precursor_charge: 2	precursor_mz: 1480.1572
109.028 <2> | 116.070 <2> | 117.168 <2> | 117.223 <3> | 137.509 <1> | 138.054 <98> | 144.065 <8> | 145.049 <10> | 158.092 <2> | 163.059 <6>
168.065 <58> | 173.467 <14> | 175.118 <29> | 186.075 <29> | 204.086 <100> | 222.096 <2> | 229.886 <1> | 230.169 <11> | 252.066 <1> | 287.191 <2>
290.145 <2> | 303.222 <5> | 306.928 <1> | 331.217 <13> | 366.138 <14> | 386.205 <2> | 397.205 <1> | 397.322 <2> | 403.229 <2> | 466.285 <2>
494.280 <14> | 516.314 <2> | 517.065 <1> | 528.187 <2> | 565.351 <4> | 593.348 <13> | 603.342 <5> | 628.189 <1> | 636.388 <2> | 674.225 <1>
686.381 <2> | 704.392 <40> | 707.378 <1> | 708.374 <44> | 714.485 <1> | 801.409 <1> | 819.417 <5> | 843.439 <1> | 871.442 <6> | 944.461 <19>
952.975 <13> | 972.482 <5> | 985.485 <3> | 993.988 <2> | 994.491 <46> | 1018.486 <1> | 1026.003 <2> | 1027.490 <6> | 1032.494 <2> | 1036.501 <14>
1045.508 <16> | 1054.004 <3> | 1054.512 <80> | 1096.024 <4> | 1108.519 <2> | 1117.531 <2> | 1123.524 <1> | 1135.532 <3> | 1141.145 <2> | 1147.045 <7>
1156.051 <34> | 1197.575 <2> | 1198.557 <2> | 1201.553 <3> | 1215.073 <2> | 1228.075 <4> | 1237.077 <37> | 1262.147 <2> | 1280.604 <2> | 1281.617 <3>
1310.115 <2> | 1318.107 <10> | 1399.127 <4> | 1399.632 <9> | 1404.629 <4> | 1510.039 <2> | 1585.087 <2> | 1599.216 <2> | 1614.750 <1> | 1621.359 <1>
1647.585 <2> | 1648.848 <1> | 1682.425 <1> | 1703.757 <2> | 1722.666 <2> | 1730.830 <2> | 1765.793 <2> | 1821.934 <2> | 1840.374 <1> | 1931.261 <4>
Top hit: (tmt)-TYVDYTN(HexNAc2Hex4)DTSLLDR
Posterior probability: 90%
Close rivals: none close
Monoisotopic mass: 2958.3067 Da; Mass error: -2.3 ppm; Matched intensity: 75%; Bond coverage: 13 of 13; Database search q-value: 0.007; Taxon: Chaetomium thermophilum; Observed mass: 2958.300 Da; Residues whose order the peaks leave open: none
Annotation: 175.118 y1, 290.145 y2, 403.229 y3, 516.314 y4, 603.342 y5, 704.392 y6, 819.417 y7, 1197.575 y10, 331.217 b1, 494.280 b2, 593.348 b3, 708.374 b4, 871.442 b5, 972.482 b6, 1201.553 b8, 1730.830 b13, 158.092 y1-NH3, 386.205 y3-NH3, 686.381 y6-H2O, 801.409 y7-H2O, 303.222 a1, 466.285 a2, 565.351 a3, 843.439 a5, 138.054 HexNAc fragment oxonium, 144.065 HexNAc fragment oxonium, 168.065 HexNAc-2H2O oxonium, 186.075 HexNAc-H2O oxonium, 204.086 HexNAc oxonium, 366.138 HexHexNAc oxonium, 528.187 Hex2HexNAc oxonium, 952.975 Y0 2+, 1054.512 Y1 2+, 1156.051 Y2 2+, 1237.077 Y3 2+, 1318.107 Y4 2+, 1399.127 Y5 2+, 230.169 cleaved tag, 1399.632 Y5 2+ M+1

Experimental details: Sample source (organism): Thermochaetoides thermophila. Recorded for this sample: strain: CGMCC 3.17990; material: mycelium; medium: CCM medium; time: 3 days growth; temperature: 30, 50 and 55 °C mixed in one TMT set; fraction: 8. Proteins were subjected to digestion with trypsin. Fragmentation was carried out by HCD, with Q Exactive Plus as the instrument.